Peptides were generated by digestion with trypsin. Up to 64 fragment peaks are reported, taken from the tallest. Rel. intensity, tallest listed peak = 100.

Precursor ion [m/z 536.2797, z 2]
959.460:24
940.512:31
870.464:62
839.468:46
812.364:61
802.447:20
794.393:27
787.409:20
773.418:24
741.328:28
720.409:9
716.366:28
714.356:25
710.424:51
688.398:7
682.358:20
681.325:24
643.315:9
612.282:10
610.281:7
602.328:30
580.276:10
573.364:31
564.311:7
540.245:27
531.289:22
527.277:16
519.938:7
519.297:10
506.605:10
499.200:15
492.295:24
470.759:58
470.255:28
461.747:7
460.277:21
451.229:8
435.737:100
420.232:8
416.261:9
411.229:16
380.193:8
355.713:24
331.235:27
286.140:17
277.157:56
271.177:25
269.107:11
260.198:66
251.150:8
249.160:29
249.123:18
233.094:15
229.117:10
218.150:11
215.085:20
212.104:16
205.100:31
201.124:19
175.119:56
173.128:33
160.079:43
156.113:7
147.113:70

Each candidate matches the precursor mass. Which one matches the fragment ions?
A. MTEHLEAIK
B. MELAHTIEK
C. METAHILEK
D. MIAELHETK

It is A, MTEHLEAIK.

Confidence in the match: 99%
Fragment ions:
  147.113 y1
  260.198 y2
  812.364 b7
  470.759 y8++
  710.424 y6
  839.468 y7
  573.364 y5
  940.512 y8
  205.100 a2
  741.328 b6
  331.235 y3
  355.713 y6++
  460.277 y4
  215.085 b2-H2O
  527.277 precursor-H2O++
  411.229 y7-H2O++
  499.200 b4
  233.094 b2
  612.282 b5
  451.229 int(HLEA)
  380.193 int(EHL)
  251.150 int(HL)
  420.232 y7++
  461.747 y8-H2O++